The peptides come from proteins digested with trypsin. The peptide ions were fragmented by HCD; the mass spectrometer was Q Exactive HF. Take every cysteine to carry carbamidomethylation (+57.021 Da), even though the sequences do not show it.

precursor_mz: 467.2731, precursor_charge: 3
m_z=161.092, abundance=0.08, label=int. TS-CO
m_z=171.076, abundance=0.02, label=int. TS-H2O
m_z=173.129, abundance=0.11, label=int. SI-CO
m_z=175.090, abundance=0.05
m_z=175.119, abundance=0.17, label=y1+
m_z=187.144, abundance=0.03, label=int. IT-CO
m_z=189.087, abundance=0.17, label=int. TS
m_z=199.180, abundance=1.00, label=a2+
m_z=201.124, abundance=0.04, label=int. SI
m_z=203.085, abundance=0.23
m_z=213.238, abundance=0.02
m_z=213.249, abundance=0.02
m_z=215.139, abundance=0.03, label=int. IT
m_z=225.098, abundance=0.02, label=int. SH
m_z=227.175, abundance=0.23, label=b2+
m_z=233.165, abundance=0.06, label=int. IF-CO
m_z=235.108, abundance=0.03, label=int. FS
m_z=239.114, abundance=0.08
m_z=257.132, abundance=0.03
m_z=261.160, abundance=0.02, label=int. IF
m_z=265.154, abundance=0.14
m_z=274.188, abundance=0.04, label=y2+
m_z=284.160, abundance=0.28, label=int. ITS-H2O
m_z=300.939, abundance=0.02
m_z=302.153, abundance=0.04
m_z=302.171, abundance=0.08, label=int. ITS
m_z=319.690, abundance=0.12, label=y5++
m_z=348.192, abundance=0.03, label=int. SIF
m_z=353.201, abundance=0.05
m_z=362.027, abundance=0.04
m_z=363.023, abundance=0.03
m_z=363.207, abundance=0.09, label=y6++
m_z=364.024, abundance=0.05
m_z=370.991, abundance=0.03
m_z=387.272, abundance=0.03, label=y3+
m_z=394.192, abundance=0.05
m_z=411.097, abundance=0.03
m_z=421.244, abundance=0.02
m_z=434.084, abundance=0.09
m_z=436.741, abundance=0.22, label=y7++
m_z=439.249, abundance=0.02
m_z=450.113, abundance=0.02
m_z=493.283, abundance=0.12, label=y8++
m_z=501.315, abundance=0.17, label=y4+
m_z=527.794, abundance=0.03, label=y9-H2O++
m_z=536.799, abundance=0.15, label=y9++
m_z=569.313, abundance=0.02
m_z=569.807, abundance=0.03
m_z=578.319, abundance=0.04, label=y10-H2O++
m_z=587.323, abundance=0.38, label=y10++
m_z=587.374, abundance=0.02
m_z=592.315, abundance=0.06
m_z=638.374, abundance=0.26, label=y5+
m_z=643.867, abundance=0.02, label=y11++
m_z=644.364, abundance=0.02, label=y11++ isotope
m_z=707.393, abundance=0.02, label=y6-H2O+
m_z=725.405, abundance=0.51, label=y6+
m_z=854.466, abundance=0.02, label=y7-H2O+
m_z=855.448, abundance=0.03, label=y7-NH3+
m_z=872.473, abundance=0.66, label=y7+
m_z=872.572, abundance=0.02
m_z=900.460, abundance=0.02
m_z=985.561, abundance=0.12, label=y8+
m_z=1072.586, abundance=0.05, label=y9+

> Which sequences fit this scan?
LITSIFSHNLVR (99%)

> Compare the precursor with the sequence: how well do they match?
-0.6 ppm, based on a calculated m/z of 467.2734.